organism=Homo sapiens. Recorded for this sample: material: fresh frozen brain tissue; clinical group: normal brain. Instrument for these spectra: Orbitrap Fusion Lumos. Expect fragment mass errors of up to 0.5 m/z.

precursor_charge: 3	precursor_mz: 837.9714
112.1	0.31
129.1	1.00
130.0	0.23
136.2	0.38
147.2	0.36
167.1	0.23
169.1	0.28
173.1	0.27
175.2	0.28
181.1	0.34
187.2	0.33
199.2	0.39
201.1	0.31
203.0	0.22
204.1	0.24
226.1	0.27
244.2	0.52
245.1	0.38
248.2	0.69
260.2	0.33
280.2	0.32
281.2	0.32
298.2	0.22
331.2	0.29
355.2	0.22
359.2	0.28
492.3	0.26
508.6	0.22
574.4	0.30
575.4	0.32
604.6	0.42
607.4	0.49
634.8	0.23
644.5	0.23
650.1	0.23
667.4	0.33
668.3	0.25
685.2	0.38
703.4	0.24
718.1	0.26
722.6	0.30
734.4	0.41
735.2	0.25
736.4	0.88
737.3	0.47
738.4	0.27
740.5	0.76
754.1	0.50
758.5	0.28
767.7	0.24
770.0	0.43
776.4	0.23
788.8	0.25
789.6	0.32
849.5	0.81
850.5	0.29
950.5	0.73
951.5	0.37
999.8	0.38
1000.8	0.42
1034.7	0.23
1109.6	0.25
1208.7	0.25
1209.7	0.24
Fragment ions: 147.2 = y1 | 248.2 = y2 | 492.3 = y4 | 607.4 = y5 | 736.4 = y6 | 849.5 = y7 | 950.5 = y8 | 203.0 = b2 | 260.2 = b3 | 359.2 = b4 | 244.2 = b5²⁺ | 129.1 = y1-H2O | 175.2 = a2 | 331.2 = a4 | 737.3 = y6+i | 850.5 = y7+i | 951.5 = y8+i
Peptide call: SDGVKES(+79.97)S(+79.97)ES(+79.97)TNTTIEDEDTK
Estimated confidence: 20%
Competing matches: SDGVKESS(+79.97)ES(+79.97)T(+79.97)NTTIEDEDTK (confidence 15%); SDGVKESS(+79.97)ES(+79.97)TNT(+79.97)TIEDEDTK (confidence 10%); SDGVKES(+79.97)S(+79.97)EST(+79.97)NTTIEDEDTK (confidence 10%)